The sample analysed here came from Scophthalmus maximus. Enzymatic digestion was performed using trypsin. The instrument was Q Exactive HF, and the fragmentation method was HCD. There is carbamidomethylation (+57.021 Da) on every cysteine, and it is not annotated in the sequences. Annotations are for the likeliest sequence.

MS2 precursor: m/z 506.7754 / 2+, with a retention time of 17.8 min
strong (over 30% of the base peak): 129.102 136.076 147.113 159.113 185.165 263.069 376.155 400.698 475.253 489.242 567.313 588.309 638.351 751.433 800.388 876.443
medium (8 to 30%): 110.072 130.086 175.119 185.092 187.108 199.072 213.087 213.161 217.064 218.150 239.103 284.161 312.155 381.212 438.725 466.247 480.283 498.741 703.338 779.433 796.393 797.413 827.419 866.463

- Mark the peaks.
  - 400.698: y8++
- 800.388: y8
- 588.309: y6
- 489.242: y5
- 185.165: a2
- 703.338: y7
- 312.155: internal-VPD
- 175.119: y1
- 213.161: b2

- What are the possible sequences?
  LVPDVGAADR
Probability: 99%
Next best: none

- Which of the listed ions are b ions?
  b2.

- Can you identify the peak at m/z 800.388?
  m/z 800.388, ion y8, the last 8 residues (PDVGAADR), charge 1+.

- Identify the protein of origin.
  2-oxoglutarate dehydrogenase complex component E1 (F2P81_020253, A0A6A4S8P2), residues 2805 to 2814; it is shared, with other genes numbering 1.